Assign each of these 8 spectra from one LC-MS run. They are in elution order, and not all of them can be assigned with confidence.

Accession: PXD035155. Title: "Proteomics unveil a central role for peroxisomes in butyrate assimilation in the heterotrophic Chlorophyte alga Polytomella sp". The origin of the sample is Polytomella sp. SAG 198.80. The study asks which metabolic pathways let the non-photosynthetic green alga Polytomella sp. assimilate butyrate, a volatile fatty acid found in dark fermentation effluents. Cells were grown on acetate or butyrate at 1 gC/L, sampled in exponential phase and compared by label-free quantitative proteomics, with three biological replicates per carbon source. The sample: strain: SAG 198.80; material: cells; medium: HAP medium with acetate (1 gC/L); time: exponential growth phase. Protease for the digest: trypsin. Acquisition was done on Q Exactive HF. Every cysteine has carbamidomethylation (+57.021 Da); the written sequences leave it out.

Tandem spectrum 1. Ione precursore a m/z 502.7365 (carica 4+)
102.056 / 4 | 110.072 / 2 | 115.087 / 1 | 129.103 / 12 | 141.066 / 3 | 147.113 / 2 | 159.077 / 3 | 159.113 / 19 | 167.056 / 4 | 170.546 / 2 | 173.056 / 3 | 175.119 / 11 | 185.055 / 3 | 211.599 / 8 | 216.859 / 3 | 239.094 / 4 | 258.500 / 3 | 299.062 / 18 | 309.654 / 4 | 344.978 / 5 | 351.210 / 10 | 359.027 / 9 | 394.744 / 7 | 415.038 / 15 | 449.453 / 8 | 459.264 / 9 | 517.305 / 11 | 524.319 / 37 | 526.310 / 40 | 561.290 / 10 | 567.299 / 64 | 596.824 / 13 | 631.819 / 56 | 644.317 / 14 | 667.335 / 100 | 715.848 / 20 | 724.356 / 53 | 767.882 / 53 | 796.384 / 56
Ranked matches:
1. SVDN[+0.9840]GSNAESEERKESIR (tentative)
2. SVDNGSNAESEERKESIR isolated at M+1 (tentative)
A deamidated peptide is hard to tell from a heavier isotope of the unmodified one.
Interpreted peaks under the best match: 175.119 (y1 +R), 394.744 (y6(2+)), 459.264 (y7(2+) +E), 567.299 (y9(2+) +SE), 631.819 (y10(2+) +E), 667.335 (y11(2+) +A), 724.356 (y12(2+) +N), 767.882 (y13(2+) +S), 796.384 (y14(2+) +G), 715.848 (y12-NH3(2+)), 159.113 (a2), 173.056 (int(N[+0.9840]G)), 102.056 (immonium E)

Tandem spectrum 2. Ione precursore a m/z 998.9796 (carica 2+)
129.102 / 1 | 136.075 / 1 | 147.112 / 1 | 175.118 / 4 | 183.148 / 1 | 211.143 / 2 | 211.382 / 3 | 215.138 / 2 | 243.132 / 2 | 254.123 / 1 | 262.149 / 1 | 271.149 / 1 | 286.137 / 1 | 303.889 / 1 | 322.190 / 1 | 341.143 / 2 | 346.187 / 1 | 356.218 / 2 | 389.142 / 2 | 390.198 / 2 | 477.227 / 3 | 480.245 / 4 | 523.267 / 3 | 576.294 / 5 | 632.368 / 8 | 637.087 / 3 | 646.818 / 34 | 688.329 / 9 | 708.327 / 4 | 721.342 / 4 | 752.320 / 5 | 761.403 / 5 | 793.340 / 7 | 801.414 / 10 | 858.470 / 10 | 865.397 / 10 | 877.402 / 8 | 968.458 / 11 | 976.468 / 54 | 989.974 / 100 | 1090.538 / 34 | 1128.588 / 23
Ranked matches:
1. NRETYEIMTPESVGLTR isolated at M+1 (leaning)
Interpreted peaks: 175.118 (y1 +R), 632.368 (y6), 761.403 (y7 +E), 858.470 (y8 +P), 1090.538 (y10 +MT), 271.149 (b2 +NR), 793.340 (b6), 254.123 (b2-NH3), 989.974 (precursor-NH3(2+)), 215.138 (int(LT)), 243.132 (int(EI)), 136.075 (immonium Y)

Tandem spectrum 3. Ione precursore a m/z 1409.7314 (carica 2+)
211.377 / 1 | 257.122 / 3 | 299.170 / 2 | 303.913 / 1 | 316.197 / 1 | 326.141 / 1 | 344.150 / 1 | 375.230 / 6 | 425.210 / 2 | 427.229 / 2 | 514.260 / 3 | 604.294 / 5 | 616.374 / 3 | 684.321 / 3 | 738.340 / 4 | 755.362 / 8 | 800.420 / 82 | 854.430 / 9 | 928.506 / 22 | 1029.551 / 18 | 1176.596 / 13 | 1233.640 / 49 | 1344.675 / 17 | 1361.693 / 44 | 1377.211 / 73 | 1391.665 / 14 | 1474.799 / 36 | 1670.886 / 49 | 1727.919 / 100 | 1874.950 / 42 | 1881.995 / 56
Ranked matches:
1. AVQQSTGTVAM[+15.9949]GPVIQGFTKPVNDLSR isolated at M+1 (confident)
Modified residues: oxidation on M11 | Molecular formula: C121H201N35O40S | Matched intensity: 94% | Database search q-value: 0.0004
Interpreted peaks: 375.230 (y3 +LSR), 604.294 (y5 +ND), 800.420 (y7 +PV), 928.506 (y8 +K), 1029.551 (y9 +T), 1233.640 (y11 +GF), 1361.693 (y12 +Q), 1474.799 (y13 +I), 1670.886 (y15 +PV), 1727.919 (y16 +G), 1874.950 (y17 +M[+15.9949]), 299.170 (b3 +AVQ), 427.229 (b4 +Q), 514.260 (b5 +S), 1344.675 (y12-NH3), 1881.995 (y18-CH4SO), 755.362 (b8-H2O), 854.430 (b9-H2O), 1377.211 (precursor-CH4SO(2+)), 257.122 (int(QQ)), 326.141 (int(QQS-H2O)), 344.150 (int(QQS))

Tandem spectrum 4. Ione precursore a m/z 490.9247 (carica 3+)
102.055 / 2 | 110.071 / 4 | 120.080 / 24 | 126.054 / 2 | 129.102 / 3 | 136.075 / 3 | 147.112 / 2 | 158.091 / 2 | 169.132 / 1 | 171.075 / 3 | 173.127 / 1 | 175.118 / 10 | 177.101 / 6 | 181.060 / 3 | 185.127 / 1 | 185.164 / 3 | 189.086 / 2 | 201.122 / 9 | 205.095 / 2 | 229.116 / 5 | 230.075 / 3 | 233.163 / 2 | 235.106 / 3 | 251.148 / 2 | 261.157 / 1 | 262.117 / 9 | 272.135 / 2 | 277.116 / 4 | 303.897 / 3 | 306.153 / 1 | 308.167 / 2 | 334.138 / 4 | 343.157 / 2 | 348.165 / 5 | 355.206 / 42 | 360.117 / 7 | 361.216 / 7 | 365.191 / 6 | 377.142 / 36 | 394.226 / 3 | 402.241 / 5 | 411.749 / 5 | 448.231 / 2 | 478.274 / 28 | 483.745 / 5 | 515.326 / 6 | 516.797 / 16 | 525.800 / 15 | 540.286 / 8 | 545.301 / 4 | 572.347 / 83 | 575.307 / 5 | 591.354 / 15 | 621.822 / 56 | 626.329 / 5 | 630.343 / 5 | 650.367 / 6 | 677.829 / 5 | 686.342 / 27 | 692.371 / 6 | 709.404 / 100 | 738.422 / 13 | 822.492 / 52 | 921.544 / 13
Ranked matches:
1. VEYLANAIVDSVR with a sodium ion in place of a proton (+21.982 Da) (unlocalised) (fairly confident)
Interpreted peaks: 175.118 (y1 +R), 361.216 (y3 +SV), 448.231 (y8(2+)), 483.745 (y9(2+) +A), 540.286 (y10(2+) +L), 621.822 (y11(2+) +Y), 686.342 (y12(2+) +E), 229.116 (b2 +VE), 158.091 (y1-NH3), 692.371 (y6-H2O), 677.829 (y12-NH3(2+)), 201.122 (a2), 102.055 (immonium E), 136.075 (immonium Y)

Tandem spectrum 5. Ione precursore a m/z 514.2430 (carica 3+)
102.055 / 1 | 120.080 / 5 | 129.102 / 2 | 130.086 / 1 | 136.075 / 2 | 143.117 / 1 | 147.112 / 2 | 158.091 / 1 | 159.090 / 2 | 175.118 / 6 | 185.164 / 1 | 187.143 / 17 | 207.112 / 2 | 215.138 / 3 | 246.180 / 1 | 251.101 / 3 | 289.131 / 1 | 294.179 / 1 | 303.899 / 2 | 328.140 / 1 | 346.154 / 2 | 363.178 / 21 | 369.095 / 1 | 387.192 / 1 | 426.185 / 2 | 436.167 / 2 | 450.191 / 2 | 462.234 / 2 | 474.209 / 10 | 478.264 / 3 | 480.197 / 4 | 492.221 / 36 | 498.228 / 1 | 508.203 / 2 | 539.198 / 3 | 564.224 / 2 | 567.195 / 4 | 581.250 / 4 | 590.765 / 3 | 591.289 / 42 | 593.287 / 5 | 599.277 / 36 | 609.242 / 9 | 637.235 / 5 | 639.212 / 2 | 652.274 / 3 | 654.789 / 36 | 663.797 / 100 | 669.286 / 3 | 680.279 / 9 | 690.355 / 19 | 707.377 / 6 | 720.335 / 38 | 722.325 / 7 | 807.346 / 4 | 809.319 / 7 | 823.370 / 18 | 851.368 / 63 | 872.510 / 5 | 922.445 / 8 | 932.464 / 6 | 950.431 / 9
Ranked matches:
1. TLENELEVVEGMR with a sodium ion in place of a proton (+21.982 Da) (unlocalised) (fairly confident)
Interpreted peaks: 175.118 (y1 +R), 363.178 (y3 +GM), 492.221 (y4 +E), 591.289 (y5 +V), 690.355 (y6 +V), 599.277 (y10(2+)), 663.797 (y11(2+) +E), 720.335 (y12(2+) +L), 215.138 (b2 +TL), 609.242 (b5 +ENE[+21.9819]), 722.325 (b6 +L), 851.368 (b7 +E), 950.431 (b8 +V), 158.091 (y1-NH3), 289.131 (y2-NH3), 346.154 (y3-NH3), 474.209 (y4-H2O), 590.765 (y10-NH3(2+)), 654.789 (y11-H2O(2+)), 187.143 (a2), 581.250 (a5), 823.370 (a7), 922.445 (a8), 102.055 (immonium E)

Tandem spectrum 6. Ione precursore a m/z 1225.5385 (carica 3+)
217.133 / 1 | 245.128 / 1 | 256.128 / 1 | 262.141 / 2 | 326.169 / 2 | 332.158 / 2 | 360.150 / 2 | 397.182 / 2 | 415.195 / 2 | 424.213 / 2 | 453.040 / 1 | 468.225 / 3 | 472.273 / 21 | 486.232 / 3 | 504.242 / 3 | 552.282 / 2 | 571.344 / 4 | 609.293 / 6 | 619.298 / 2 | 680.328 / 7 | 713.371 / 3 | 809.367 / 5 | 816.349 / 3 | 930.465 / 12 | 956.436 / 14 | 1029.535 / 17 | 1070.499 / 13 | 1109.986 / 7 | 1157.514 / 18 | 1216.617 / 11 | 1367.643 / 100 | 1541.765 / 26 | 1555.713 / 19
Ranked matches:
1. STGPSTSADSSNNAHNEDPDFPSAAWVETEVPLDK isolated at M+2 (doubtful)
2. STGPSTSADSSNNAHN[+0.9840]EDPDFPSAAWVETEVPLDK isolated at M+1 (doubtful)
3. STGPSTSADSSNN[+0.9840]AHNEDPDFPSAAWVETEVPLDK isolated at M+1 (doubtful)
4. STGPSTSADSSN[+0.9840]NAHNEDPDFPSAAWVETEVPLDK isolated at M+1 (doubtful)
A deamidated peptide is hard to tell from a heavier isotope of the unmodified one.
Interpreted peaks under the best match: 262.141 (y2 +DK), 472.273 (y4 +PL), 571.344 (y5 +V), 930.465 (y8 +ETE), 1029.535 (y9 +V), 1541.765 (y14), 256.128 (int(TGP)), 326.169 (int(EVP)), 332.158 (int(FPS)), 360.150 (int(PDF)), 397.182 (int(WVE-H2O)), 415.195 (int(WVE)), 486.232 (int(AWVE))

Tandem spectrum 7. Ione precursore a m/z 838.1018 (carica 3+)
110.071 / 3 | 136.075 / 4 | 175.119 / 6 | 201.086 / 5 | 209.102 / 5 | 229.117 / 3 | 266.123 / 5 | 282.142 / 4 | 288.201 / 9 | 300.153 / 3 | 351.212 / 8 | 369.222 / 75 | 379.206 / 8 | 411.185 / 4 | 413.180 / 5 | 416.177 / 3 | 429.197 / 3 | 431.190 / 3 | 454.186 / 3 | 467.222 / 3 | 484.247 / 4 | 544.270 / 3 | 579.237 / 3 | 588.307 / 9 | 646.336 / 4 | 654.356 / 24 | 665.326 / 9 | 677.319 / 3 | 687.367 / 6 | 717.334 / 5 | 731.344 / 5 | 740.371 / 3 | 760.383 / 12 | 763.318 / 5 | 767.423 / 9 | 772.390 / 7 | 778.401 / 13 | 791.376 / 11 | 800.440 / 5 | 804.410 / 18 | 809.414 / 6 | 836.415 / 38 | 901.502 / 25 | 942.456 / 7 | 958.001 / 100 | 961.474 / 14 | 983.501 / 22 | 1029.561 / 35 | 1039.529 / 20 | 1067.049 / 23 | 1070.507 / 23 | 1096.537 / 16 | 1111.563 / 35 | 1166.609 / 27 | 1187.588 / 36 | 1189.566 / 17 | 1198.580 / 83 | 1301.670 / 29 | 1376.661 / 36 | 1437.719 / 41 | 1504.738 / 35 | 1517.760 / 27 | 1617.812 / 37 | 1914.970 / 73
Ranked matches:
1. HAGLPWELGLAEAHQTLVANDLR isolated at M+1 (confident)
Modified residues: none | Molecular formula: C112H175N33O33 | Matched intensity: 24% | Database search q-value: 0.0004
Interpreted peaks: 175.119 (y1 +R), 288.201 (y2 +L), 588.307 (y5 +AND), 687.367 (y6 +V), 901.502 (y8 +TL), 1029.561 (y9 +Q), 1166.609 (y10 +H), 1437.719 (y13 +AEA), 804.410 (y15(2+) +GL), 1067.049 (y19(2+)), 209.102 (b2 +HA), 266.123 (b3 +G), 379.206 (b4 +L), 791.376 (b7 +PWE), 961.474 (b9 +LG), 351.212 (a4), 282.142 (int(ELG-H2O)), 300.153 (int(ELG)), 413.180 (int(PWE)), 110.071 (immonium H)

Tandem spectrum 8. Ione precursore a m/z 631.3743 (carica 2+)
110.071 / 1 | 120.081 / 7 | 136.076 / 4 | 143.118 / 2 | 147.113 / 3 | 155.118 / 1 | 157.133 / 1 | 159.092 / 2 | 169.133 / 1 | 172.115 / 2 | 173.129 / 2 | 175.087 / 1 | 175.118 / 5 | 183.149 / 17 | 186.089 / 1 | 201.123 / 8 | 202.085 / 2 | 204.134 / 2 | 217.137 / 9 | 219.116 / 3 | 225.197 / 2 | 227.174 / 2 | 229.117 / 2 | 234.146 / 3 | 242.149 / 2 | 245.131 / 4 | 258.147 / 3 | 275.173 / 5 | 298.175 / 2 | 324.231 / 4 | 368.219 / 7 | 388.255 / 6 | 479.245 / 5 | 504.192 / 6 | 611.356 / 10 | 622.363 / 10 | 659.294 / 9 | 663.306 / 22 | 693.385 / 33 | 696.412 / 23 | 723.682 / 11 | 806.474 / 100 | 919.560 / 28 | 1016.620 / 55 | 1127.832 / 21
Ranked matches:
1. MLPILASFLQK isolated at M+1 (confident)
Modified residues: none | Molecular formula: C60H101N13O14S | Matched intensity: 59% | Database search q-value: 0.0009
Interpreted peaks: 147.113 (y1 +K), 275.173 (y2 +Q), 388.255 (y3 +L), 622.363 (y5 +SF), 693.385 (y6 +A), 806.474 (y7 +L), 919.560 (y8 +I), 1016.620 (y9 +P), 245.131 (b2 +ML), 258.147 (y2-NH3), 217.137 (a2), 227.174 (int(IL)), 242.149 (int(LQ)), 120.081 (immonium F)